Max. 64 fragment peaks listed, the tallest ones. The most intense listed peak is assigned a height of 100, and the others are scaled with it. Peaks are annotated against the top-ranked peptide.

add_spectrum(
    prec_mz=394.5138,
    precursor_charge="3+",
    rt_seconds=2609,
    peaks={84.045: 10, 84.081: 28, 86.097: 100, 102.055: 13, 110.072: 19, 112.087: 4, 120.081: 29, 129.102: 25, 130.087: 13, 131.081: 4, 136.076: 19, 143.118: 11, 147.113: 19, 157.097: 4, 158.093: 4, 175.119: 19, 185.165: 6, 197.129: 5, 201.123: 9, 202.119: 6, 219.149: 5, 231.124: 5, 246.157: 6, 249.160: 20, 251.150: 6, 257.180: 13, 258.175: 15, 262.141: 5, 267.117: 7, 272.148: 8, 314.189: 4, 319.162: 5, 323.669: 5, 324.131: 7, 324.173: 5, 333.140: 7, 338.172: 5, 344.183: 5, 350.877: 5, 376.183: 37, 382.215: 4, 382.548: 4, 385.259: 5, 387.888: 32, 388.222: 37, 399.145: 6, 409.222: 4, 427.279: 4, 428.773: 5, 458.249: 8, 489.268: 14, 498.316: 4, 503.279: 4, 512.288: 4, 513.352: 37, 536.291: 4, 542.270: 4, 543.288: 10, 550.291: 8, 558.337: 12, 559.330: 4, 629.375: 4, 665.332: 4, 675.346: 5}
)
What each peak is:
y1 +K 147.113
y2 +D 262.141
y3 +G 319.162
y4 +G 376.183
y5 +L 489.268
y9^3+ 344.183
y1-18 129.102
y1-17 130.087
b3-18 399.145
internal-KHFE 542.270
immonium E-18 84.045
immonium K-17 84.081
immonium L/I 86.097
immonium E 102.055
immonium H 110.072
immonium F 120.081
Plausible peptides: {"C[+47.9847]KHFELGGDK": "moderate"}
Observed mass: 1180.520 Da

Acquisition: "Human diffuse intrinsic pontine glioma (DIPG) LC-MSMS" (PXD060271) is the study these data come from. The sample is from Homo sapiens. Protease used: trypsin. Recorded with HCD fragmentation (instrument: Q Exactive HF).